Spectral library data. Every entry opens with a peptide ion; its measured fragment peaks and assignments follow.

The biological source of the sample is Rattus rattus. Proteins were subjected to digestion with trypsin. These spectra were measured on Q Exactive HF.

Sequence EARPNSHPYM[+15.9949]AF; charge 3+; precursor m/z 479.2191
  102.055/3 [a(1)]
  103.055/6
  110.072/21 [H immonium]
  115.087/3
  120.081/100 [F immonium]
  127.087/3
  129.102/5
  136.075/6 [Y immonium]
  166.086/27 [y(1)]
  175.119/5
  203.102/4
  233.128/17 [internal-PY-28]
  237.124/3 [y(2)]
  261.123/10 [internal-PY]
  272.136/3
  272.171/3
  326.148/3
  330.492/5
  339.177/4 [b(3)-18]
  344.160/3
  357.187/3 [b(3)]
  373.689/11
  374.186/3
  382.693/26
  387.525/3
  387.686/9 [b(7)-18^2]
  396.690/19 [b(7)^2]
  408.157/7 [internal-PYM[+15.9949]]
  445.218/8 [b(8)^2]
  503.746/12
  512.752/23
  517.744/6 [b(9)-18^2]
  526.748/12 [b(9)^2]
  568.274/6
  600.263/6 [b(10)^2]
  655.313/9 [b(6)]
  726.427/6
  764.373/10 [a(7)]
  774.365/5 [b(7)-18]
  792.373/29 [b(7)]
How sure: secure, 98%

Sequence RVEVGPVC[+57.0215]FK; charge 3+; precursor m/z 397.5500
  84.045/11 [E-18 immonium]
  84.081/26 [K-17 immonium]
  86.097/19
  102.055/9 [E immonium]
  110.072/7
  112.087/7 [R-17 immonium]
  116.071/7
  120.081/30 [b(2)-17^2]
  127.087/9 [internal-GP-28]
  129.102/24 [y(1)-18]
  130.087/8 [y(1)-17]
  136.076/9
  147.113/19 [y(1)]
  155.082/9 [internal-GP]
  169.134/22 [internal-PV-28]
  173.092/7
  175.119/10
  197.128/10 [internal-PV]
  211.155/7
  228.181/9 [a(2)]
  256.177/22 [b(2)]
  260.107/7 [internal-VC[+57.0215]]
  280.112/26 [internal-C[+57.0215]F-28]
  294.181/24 [y(2)]
  308.105/6 [internal-C[+57.0215]F]
  323.650/8
  325.671/9 [y(5)^2]
  346.653/16
  357.159/15 [internal-PVC[+57.0215]]
  357.225/31 [a(3)]
  368.190/9 [b(3)-17]
  385.220/100 [b(3)]
  454.213/28 [y(3)]
  456.293/13 [a(4)]
  484.285/14 [b(4)]
  541.313/33 [b(5)]
  553.279/19 [y(4)]
  618.259/7
  650.338/10 [y(5)]
  1000.374/6
How sure: secure, 99%

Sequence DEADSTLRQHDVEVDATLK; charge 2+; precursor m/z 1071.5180
  147.112/43 [y(1)]
  155.081/22
  171.076/25
  187.144/21
  217.081/22 [a(2)]
  245.076/51 [b(2)]
  260.184/6
  260.197/51 [y(2)]
  294.331/19
  304.804/17
  361.245/27 [y(3)]
  432.280/56 [y(4)]
  547.309/29 [y(5)]
  634.780/100 [b(11)^2]
  635.290/26
  684.315/66 [b(12)^2]
  748.838/75 [b(13)^2]
  798.367/26 [b(14)^2]
  846.884/21 [b(15)-18^2]
  855.886/75 [b(15)^2]
  891.398/30 [b(16)^2]
  932.922/34 [b(17)-18^2]
  1153.537/33 [b(10)]
  1250.530/23 [b(11)-18]
  1268.553/46 [b(11)]
  1367.622/27 [b(12)]
  1419.839/23
  1710.750/73 [b(15)]
  1755.189/25
How sure: secure, 99%